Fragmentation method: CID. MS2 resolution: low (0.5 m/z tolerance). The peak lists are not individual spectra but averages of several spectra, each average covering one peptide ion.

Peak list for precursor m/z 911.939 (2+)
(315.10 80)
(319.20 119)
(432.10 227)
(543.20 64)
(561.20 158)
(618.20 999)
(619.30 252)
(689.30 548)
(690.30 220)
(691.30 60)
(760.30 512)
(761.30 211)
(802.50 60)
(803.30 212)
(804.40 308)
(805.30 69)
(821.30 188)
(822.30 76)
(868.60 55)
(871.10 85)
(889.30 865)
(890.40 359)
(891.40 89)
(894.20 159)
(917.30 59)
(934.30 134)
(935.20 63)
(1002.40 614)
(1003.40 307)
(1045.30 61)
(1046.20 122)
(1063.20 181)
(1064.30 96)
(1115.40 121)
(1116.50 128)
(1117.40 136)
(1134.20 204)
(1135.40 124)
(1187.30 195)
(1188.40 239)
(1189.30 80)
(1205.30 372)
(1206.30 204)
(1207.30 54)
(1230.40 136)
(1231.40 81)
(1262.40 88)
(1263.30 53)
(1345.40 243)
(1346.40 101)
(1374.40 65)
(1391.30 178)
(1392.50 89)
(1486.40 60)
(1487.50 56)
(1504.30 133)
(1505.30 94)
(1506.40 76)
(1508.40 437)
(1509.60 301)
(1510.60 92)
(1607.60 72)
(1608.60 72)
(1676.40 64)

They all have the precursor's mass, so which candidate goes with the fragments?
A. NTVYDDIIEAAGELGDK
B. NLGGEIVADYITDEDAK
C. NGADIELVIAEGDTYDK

Which one? A, NTVYDDIIEAAGELGDK.

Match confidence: almost certain, 99%
Identified fragments: y3 +GDK = 319.20, y4 +L = 432.10, y5 +E = 561.20, y6 +G = 618.20, y7 +A = 689.30, y8 +A = 760.30, y9 +E = 889.30, y10 +I = 1002.40, y11 +I = 1115.40, y12 +D = 1230.40, y13 +D = 1345.40, y14 +Y = 1508.40, y15 +V = 1607.60, y15++ = 804.40, b3 +NTV = 315.10, b7 = 821.30, b8 +I = 934.30, b9 +E = 1063.20, b10 +A = 1134.20, b11 +A = 1205.30, b12 +G = 1262.40, b13 +E = 1391.30, b16 +LGD = 1676.40, y5-H2O = 543.20, b7-H2O = 803.30, b8-NH3 = 917.30, b9-H2O = 1045.30, b9-NH3 = 1046.20, b10-H2O = 1116.50, b10-NH3 = 1117.40, b11-H2O = 1187.30, b11-NH3 = 1188.40, b13-NH3 = 1374.40, b14-H2O = 1486.40, y6 13C = 619.30, y7 13C = 690.30, y8 13C = 761.30, b7 13C = 822.30, y9 13C = 890.40, b8 13C = 935.20, y10 13C = 1003.40, b9 13C = 1064.30, b11-NH3 13C = 1189.30, b11 13C = 1206.30, y12 13C = 1231.40, b12 13C = 1263.30, y13 13C = 1346.40, b13 13C = 1392.50, y14 13C = 1509.60, y15 13C = 1608.60